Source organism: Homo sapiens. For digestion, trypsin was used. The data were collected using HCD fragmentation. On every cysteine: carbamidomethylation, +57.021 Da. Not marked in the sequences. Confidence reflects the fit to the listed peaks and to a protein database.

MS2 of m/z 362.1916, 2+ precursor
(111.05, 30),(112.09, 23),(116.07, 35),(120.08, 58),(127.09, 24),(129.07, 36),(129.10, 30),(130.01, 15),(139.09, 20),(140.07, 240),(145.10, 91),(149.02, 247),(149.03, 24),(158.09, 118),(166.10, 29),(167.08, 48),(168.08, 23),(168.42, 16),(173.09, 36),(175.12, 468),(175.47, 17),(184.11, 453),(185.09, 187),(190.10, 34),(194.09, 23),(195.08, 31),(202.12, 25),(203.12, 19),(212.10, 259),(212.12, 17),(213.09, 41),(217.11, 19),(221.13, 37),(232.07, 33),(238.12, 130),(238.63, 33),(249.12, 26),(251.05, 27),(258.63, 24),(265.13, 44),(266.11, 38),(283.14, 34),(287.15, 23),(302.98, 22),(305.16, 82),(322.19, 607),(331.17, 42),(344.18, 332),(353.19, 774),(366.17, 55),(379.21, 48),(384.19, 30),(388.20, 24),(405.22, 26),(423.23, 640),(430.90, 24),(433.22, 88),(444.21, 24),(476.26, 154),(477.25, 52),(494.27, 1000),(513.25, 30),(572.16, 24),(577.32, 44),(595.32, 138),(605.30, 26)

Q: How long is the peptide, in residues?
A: 6 residues in total.

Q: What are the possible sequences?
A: QTATFR (near certain)

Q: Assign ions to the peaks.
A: Imm-R-NH3 (112.09) | Imm-F (120.08) | TA-CO internal (145.10) | y1-NH3 (158.09) | TA internal (173.09) | y1 (175.12) | a2 (202.12) | b2-H2O (212.10) | b2-NH3 (213.09) | TF-CO internal (221.13) | y4-H2O++ (238.63) | TF internal (249.12) | b3-H2O (283.14) | y2-NH3 (305.16) | y2 (322.19) | prec-H2O++ (353.19) | b4-H2O (384.19) | y3-H2O (405.22) | y3 (423.23) | y4-H2O (476.26) | y4 (494.27) | y5 (595.32)